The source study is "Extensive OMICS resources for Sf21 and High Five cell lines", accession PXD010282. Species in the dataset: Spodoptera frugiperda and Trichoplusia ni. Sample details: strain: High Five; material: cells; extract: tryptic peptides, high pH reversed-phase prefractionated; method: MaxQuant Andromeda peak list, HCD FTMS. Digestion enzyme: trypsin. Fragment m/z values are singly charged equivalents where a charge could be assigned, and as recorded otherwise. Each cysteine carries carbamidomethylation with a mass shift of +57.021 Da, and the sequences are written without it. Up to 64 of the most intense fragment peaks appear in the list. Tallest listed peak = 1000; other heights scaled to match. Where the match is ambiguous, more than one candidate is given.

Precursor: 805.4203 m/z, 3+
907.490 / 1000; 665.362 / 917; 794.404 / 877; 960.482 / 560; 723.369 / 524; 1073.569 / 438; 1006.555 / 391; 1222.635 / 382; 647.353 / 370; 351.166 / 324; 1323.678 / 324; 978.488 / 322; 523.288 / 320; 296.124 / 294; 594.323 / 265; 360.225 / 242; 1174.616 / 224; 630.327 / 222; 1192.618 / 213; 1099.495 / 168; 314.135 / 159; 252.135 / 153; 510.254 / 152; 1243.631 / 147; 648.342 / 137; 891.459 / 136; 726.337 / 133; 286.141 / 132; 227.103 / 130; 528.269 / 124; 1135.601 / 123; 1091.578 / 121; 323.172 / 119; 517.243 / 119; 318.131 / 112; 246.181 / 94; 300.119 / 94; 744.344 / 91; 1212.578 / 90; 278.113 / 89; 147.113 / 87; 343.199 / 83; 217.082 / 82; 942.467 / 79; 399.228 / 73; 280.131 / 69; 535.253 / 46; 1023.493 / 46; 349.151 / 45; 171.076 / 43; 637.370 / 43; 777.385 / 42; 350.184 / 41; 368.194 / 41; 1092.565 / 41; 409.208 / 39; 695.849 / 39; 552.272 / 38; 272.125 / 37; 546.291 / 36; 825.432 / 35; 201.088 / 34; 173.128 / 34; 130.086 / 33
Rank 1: QPAAPSIPESITSEVIAEAYNVK
Certainty: 99%
Alternative assignments: none found
Mods: none
Elemental formula: C107H172N26O37
Theoretical neutral mass: 2413.2377 Da
Intensity explained: 83%
Cleavages seen: 17 of 22
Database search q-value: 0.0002
Taxon: Trichoplusia ni
Measured neutral mass: 2413.239 Da
Matched peaks:
* 147.113 = y1
* 246.181 = y2
* 360.225 = y3
* 523.288 = y4
* 594.323 = y5
* 723.369 = y6
* 794.404 = y7
* 907.490 = y8
* 1006.555 = y9
* 1135.601 = y10
* 1222.635 = y11
* 1323.678 = y12
* 368.194 = b4
* 552.272 = b6
* 665.362 = b7
* 891.459 = b9
* 978.488 = b10
* 1091.578 = b11
* 1192.618 = b12
* 130.086 = y1-NH3
* 343.199 = y3-NH3
* 777.385 = y7-NH3
* 280.131 = b3-NH3
* 350.184 = b4-H2O
* 351.166 = b4-NH3
* 535.253 = b6-NH3
* 647.353 = b7-H2O
* 648.342 = b7-NH3
* 960.482 = b10-H2O
* 1073.569 = b11-H2O
* 1174.616 = b12-H2O
* 637.370 = a7
* 201.088 = int AE
* 217.082 = int ES
* 227.103 = int PE
* 272.125 = int AEA
* 278.113 = int YN
* 296.124 = int PES-H2O
* 300.119 = int TSE-H2O
* 314.135 = int PES
* 318.131 = int TSE
* 349.151 = int AYN
* 528.269 = int PESIT